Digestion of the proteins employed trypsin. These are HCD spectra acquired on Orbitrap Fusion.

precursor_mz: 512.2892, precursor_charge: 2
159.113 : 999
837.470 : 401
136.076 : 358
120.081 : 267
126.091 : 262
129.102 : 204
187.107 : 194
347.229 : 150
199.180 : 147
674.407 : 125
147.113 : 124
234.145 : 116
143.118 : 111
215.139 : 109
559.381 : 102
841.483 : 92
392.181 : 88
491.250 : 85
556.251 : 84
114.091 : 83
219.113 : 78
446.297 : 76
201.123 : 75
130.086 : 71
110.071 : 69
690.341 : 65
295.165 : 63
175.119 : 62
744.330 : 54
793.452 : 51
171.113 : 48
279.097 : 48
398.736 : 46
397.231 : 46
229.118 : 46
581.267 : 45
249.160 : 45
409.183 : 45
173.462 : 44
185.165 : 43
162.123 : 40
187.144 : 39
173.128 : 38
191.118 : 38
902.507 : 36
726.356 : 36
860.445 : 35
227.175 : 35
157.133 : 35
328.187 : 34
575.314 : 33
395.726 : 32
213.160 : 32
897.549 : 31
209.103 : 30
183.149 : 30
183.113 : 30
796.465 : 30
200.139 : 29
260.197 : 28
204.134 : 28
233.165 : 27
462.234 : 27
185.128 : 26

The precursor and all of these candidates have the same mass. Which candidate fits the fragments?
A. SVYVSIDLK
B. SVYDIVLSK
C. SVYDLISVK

Option: B; peptide: SVYDIVLSK. Ion types: b and y; matched: 5 for A, 8 for B and 6 for C.

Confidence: near certain
Matched peaks: 129.102 is y1-18, 130.086 is y1-17, 136.076 is Imm-Y, 147.113 is y1, 159.113 is a2, 173.128 is int LS-28, 183.113 is int LS-18, 185.165 is int IV-28, 187.107 is b2, 201.123 is int LS, 213.160 is int IV, 215.139 is y4-17(2+), 229.118 is int DI, 234.145 is y2, 279.097 is int YD, 328.187 is int DIV, 347.229 is y3, 392.181 is int YDI, 446.297 is y4, 491.250 is int VYDI, 559.381 is y5, 674.407 is y6, 837.470 is y7